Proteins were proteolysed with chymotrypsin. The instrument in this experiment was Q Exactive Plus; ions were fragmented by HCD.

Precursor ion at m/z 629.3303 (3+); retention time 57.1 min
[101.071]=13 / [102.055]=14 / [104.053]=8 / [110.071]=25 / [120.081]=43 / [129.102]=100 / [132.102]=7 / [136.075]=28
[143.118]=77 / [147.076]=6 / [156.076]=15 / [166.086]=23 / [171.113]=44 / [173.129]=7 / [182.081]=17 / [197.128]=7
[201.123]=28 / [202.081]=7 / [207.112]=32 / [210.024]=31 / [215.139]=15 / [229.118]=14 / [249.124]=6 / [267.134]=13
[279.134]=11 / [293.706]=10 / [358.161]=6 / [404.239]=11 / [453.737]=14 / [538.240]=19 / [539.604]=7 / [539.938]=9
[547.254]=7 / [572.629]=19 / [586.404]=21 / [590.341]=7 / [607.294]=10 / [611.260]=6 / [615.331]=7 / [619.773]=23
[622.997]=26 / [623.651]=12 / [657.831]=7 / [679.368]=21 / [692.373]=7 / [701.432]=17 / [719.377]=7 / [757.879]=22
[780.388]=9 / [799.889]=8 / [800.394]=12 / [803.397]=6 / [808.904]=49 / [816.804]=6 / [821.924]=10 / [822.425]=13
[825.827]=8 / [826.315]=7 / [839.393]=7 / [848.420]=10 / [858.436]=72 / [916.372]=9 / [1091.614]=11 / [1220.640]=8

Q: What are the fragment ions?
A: 143.118 -> a2 | 858.436 -> y15^2 | 808.904 -> y14^2 | 171.113 -> b2 | 136.075 -> immonium Y | 110.071 -> immonium H | 586.404 -> y5 | 679.368 -> y11^2 | 572.629 -> y15^3 | 701.432 -> y6 | 102.055 -> immonium E | 101.071 -> immonium Q | 623.651 -> p-NH3^3 | 800.394 -> y14-NH3^2 | 1091.614 -> y9 | 293.706 -> y5^2 | 780.388 -> y13^2 | 539.938 -> y14^3 isotope | 1220.640 -> y10 | 799.889 -> y14-H2O^2 | 132.102 -> y1 | 539.604 -> y14^3

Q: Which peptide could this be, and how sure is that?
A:
- AVVGSDHEYQVN(deam)GKRIL (confidence 0.99)